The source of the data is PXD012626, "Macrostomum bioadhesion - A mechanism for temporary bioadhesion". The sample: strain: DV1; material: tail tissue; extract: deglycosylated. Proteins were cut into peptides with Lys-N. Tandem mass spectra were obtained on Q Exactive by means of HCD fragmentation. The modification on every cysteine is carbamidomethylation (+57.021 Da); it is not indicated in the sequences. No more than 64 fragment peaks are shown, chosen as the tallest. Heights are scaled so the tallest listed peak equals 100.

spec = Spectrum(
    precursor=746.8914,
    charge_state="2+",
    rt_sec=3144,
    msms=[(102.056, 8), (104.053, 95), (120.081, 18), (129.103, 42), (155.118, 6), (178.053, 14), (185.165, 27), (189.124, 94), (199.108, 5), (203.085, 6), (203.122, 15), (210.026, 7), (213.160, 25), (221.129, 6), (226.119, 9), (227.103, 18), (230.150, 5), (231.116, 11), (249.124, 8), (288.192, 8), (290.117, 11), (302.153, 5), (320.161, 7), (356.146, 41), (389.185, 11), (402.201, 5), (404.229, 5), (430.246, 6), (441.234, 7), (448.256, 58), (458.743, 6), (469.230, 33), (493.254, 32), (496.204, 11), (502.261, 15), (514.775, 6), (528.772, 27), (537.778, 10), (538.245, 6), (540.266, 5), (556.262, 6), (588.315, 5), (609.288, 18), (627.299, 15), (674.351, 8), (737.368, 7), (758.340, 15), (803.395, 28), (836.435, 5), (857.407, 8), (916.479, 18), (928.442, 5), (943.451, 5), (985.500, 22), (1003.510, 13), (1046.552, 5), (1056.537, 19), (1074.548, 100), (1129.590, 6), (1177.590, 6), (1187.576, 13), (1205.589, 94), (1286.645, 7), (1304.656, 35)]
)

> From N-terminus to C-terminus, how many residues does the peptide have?
It contains 14 residues.

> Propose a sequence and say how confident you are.
KTFAPEEISAMVLG - 99%

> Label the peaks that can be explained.
102.056 -> imm E | 104.053 -> imm M | 120.081 -> imm F | 185.165 -> internal VL-CO | 189.124 -> y2 | 199.108 -> internal PE-CO | 203.085 -> internal AM | 203.122 -> internal MV-CO | 213.160 -> internal VL | 221.129 -> internal TF-CO | 227.103 -> internal PE | 230.150 -> b2 | 231.116 -> internal MV | 249.124 -> internal TF | 288.192 -> y3 | 290.117 -> internal SAM | 302.153 -> internal AMV | 320.161 -> internal TFA | 356.146 -> internal PEE | 389.185 -> internal SAMV | 402.201 -> b7^2 | 430.246 -> b4-H2O | 448.256 -> b4 | 458.743 -> b8^2 | 469.230 -> internal PEEI | 493.254 -> b9-H2O^2 | 502.261 -> b9^2 | 528.772 -> b10-H2O^2 | 537.778 -> b10^2 | 556.262 -> internal PEEIS | 627.299 -> internal PEEISA | 674.351 -> b6 | 803.395 -> b7 | 916.479 -> b8 | 985.500 -> b9-H2O | 1003.510 -> b9 | 1046.552 -> a10 | 1056.537 -> b10-H2O | 1074.548 -> b10 | 1177.590 -> a11 | 1187.576 -> b11-H2O | 1205.589 -> b11 | 1286.645 -> b12-H2O | 1304.656 -> b12

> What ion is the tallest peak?
Identity of m/z 1074.548: b10 - the first 10 residues (KTFAPEEISA), charge 1+.

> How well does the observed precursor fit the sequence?
Compared with the calculated m/z (746.8894), the error amounts to +2.6 ppm.